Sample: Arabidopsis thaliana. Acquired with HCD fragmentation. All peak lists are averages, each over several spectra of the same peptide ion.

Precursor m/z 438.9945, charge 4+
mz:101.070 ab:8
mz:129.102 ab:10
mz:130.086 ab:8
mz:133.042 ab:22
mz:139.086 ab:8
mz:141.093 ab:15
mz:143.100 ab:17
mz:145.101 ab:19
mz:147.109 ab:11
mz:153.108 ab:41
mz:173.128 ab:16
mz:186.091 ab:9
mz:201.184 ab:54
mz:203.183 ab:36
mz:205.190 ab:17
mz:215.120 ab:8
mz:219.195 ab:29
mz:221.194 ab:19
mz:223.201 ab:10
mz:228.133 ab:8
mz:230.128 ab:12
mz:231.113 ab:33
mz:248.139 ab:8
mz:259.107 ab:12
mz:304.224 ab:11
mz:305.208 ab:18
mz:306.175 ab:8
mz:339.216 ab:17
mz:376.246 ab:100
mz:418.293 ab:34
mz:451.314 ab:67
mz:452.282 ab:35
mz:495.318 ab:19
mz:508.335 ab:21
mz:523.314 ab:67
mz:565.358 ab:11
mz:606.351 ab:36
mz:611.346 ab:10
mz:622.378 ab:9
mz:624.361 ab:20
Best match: [+304.2054]-AFTVQFGSC[+57.0215]K[+304.2054]
Reliability: almost certain
Alternatives: none
Chemical formula: C65[13C]14H125N19[15N]2O21S
Calculated mass: 1751.9490 Da
Residues whose order the peaks leave open: V4-S8
Identified fragments: 376.246 [b1]; 523.314 [b2]; 451.314 [y1]; 606.351 [b3-H2O]; 133.042 [imm. C(cam)]; 624.361 [b3]; 495.318 [a2]; 305.208 [tag ion]; 611.346 [y2]; 306.175 [y2 2+]; 101.070 [imm. Q]